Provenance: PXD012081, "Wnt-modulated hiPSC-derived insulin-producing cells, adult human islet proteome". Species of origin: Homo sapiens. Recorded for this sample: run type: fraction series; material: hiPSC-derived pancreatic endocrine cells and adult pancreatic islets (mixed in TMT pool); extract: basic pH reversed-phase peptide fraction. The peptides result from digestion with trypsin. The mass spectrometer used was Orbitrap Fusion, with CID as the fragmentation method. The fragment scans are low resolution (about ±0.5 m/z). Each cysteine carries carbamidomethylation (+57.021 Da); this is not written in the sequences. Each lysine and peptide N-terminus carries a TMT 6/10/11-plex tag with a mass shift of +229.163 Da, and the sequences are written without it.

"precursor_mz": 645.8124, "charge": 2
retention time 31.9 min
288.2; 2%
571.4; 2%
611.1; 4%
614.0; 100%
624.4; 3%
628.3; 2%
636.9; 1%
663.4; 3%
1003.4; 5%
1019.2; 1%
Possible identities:
#1 ACM[Oxidation]TYFPR [60%]
Peak identities: none